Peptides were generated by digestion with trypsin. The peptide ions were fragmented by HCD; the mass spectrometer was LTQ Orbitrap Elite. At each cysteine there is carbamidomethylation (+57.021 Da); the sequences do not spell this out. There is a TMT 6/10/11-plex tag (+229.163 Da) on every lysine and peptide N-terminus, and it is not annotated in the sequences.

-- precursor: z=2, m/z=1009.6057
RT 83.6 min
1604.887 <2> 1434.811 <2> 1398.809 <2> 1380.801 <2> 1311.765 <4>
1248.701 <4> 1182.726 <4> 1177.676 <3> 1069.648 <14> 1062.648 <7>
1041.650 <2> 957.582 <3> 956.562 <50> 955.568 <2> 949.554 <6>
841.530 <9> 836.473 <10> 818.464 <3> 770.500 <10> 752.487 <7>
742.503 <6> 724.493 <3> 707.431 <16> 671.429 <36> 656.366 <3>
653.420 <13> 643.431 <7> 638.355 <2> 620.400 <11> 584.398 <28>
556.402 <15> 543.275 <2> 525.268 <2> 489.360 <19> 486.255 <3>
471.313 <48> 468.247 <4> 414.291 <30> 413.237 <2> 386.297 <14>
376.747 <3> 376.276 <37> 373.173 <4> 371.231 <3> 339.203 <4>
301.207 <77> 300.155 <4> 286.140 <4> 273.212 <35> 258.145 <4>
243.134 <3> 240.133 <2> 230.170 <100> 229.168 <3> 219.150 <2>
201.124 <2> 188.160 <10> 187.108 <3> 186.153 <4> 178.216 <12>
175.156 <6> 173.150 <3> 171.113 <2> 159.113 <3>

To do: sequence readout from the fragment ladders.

Precursor neutral mass is 2017.197 Da (m/z 1009.6057, charge state 2+).

The y series goes from the C-terminus, and its starting value is water plus a proton (19.018):
y1 376.276: +357.258 = K(+229.16)
y2 489.360: +113.084 = L/I
y3 620.400: +131.040 = M
y4 707.431: +87.031 = S
y5 836.473: +129.042 = E
y6 949.554: +113.081 = L/I
y7 1062.648: +113.094 = L/I
y8 1177.676: +115.028 = D
y9 1248.701: +71.025 = A
y11 1434.811: +186.110 = possibly S + V (order not shown)
Beyond the last y ion, up to the whole peptide (MH+): 583.39 = an open gap

For the b series, read from the N-terminus and start from a proton (1.007):
b1 301.207: +300.200 = A with the terminal +229.16
b2 414.291: +113.084 = L/I
b3 471.313: +57.022 = G
b4 584.398: +113.085 = L/I
b5 671.429: +87.031 = S
b6 770.500: +99.071 = V
b7 841.530: +71.030 = A
b8 956.562: +115.032 = D
b9 1069.648: +113.086 = L/I
b10 1182.726: +113.078 = L/I
b11 1311.765: +129.039 = E
b12 1398.809: +87.044 = S
How far from the last b ion to MH+ minus water? 601.38 = an open gap

The sequence assigned to this spectrum is AIGLSVADLIESMLK, and its computed mass is 2017.190 Da. The ladders do not distinguish L from I.

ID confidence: 0.99
Interpreted peaks: 159.113: SV-CO internal; 171.113: IG internal; 187.108: SV internal; 201.124: LS internal; 230.170: intact tag; 240.133: GLS-H2O internal; 243.134: IE internal; 258.145: GLS internal; 273.212: a1; 286.140: VAD internal; 300.155: ADL internal; 301.207: b1; 371.231: IGLS internal; 373.173: SVAD internal; 376.276: y1; 386.297: a2; 413.237: ADLI internal; 414.291: b2; 471.313: b3; 489.360: y2; 556.402: a4; 584.398: b4; 620.400: y3; 643.431: a5; 653.420: b5-H2O; 671.429: b5; 707.431: y4; 742.503: a6; 752.487: b6-H2O; 770.500: b6; 818.464: y5-H2O; 836.473: y5; 841.530: b7; 949.554: y6; 956.562: b8; 1041.650: a9; 1062.648: y7; 1069.648: b9; 1177.676: y8; 1182.726: b10; 1248.701: y9; 1311.765: b11; 1380.801: b12-H2O; 1398.809: b12; 1434.811: y11